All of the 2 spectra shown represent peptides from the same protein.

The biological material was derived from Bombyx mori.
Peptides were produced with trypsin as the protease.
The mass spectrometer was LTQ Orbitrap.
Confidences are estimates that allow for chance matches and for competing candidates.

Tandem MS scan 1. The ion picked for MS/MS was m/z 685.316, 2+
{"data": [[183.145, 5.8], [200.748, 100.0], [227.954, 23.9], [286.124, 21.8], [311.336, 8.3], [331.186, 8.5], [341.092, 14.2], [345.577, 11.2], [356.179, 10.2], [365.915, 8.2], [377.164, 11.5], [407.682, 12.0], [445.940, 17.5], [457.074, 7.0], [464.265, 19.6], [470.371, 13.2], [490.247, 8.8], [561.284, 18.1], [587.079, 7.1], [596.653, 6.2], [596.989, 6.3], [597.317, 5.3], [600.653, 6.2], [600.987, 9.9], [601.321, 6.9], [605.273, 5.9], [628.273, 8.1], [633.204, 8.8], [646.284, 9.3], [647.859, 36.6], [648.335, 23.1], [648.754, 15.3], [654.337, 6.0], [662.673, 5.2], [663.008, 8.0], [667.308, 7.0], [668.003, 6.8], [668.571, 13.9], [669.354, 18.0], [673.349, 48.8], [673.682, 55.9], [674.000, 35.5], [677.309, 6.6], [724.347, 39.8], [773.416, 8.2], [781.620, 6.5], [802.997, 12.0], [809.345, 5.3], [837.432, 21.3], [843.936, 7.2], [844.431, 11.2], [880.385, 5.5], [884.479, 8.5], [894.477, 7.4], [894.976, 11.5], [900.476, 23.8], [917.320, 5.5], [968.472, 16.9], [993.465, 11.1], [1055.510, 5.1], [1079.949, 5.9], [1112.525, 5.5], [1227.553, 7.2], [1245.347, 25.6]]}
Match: AADGSMIYALDDK [99%]
Peak identities: {"y3": 377.16, "y4": 490.25, "y5": 561.28, "y11-H2O^2": 605.27, "b7-H2O": 628.27, "b7": 646.28, "y6": 724.35, "b8": 809.35, "y7": 837.43, "b9": 880.39, "y8": 968.47, "b10": 993.47, "y9": 1055.51, "y10": 1112.53, "y11": 1227.55}

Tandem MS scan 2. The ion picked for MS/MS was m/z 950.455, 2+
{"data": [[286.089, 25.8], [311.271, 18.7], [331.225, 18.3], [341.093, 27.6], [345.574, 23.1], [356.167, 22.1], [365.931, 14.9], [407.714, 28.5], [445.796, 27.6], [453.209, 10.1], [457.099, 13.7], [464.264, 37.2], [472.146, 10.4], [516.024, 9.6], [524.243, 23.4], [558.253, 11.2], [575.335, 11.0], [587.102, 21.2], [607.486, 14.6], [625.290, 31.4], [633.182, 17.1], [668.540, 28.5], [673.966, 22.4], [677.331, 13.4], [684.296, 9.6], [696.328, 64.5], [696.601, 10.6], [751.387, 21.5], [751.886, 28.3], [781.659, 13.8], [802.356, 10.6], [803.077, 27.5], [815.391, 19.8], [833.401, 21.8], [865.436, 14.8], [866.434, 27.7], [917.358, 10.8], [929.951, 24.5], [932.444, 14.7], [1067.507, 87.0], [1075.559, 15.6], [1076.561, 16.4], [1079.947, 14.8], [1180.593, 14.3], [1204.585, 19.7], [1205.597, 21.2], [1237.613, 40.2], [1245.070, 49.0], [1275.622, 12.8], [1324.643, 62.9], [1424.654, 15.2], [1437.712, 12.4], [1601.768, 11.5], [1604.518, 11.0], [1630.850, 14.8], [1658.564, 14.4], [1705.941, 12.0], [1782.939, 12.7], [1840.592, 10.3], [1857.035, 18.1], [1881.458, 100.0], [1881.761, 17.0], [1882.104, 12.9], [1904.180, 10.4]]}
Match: EFGEISGINSGIATAYDR [99%]
Peak identities: {"y3": 453.21, "y4": 524.24, "b5-H2O": 558.25, "y5": 625.29, "y6": 696.33, "b8-H2O": 815.39, "b8": 833.40, "y8": 866.43, "y10": 1067.51, "y11": 1180.59, "b12": 1204.59, "b12 isotope": 1205.60, "y12": 1237.61, "b13": 1275.62, "y13": 1324.64, "y14": 1437.71}

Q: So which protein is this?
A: Ommochrome-binding protein-like (A0A8R2QZG2).

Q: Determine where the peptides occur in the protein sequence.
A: EFGEISGINSGIATAYDR (87-104), AADGSMIYALDDK (264-276).

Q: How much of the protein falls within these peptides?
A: They account for 31 of the protein's 283 residues (11%).